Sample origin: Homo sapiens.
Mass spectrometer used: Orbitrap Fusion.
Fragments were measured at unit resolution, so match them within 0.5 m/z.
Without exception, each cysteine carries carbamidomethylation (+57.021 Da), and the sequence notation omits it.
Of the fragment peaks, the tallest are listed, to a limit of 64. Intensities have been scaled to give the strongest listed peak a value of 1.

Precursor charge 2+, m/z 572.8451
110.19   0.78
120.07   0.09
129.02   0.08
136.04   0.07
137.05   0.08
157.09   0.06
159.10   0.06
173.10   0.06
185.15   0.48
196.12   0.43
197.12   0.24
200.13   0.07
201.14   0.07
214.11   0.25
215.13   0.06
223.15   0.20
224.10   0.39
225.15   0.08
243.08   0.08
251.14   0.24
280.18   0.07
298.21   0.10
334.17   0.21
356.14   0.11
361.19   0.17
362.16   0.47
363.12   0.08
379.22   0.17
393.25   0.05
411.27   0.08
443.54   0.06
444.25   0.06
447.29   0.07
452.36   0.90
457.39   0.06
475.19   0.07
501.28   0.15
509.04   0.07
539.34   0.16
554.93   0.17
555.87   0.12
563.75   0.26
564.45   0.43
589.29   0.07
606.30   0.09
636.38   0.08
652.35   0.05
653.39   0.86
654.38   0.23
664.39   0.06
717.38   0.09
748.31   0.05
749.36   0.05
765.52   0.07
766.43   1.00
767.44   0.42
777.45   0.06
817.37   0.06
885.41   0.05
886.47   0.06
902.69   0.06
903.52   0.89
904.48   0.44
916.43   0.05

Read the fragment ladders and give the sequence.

The precursor at m/z 572.8451 with charge 2+ has a neutral mass of 1143.676 Da.

y series, C-terminal residue first, counted from water plus a proton (19.018):
y(n) 185.15: +166.13 = a gap of unknown composition
y(n) 298.21: +113.06 = L/I
y(n) 411.27: +113.06 = L/I
y(n) 539.34: +128.07 = K/Q
y(n) 653.39: +114.05 = N
y(n) 766.43: +113.04 = L/I
y(n) 903.52: +137.09 = H
Gap from the last y ion to MH+: 241.16 = maybe K/Q + L/I; order not shown

b series, reading in from the N-terminus, initial value a proton (1.007):
b(n) 379.22: +378.21 = a gap of unknown composition
b(n) 606.30: +227.08 = maybe A + R, or K/Q + V, or L/I + N; order not shown

Result: (241.16 Da)HLN(K/Q)LL(166.13 Da), incomplete where a mass is shown. Each L may be isoleucine.

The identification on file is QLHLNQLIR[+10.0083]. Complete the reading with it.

241.16: QL, 241.143 by calculation
166.13: R[+10.0083], 166.109 by calculation
Calculated mass 1143.675 Da; observed 1143.676 Da.

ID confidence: high
Assignments:
immonium H	110.19
y1	185.15
a2	214.11
b2-H2O	224.10
y2-H2O	280.18
y2	298.21
b3-H2O	361.19
b3-NH3	362.16
b3-NH3 M+1	363.12
b3	379.22
y3-H2O	393.25
y3	411.27
y7²⁺	452.36
b4-NH3	475.19
y4	539.34
prec-H2O²⁺	563.75
b5-NH3	589.29
b5	606.30
y5-NH3	636.38
y5	653.39
y5 M+1	654.38
b6-NH3	717.38
y6	766.43
y6 M+1	767.44
y7-NH3	886.47
y7	903.52
y7 M+1	904.48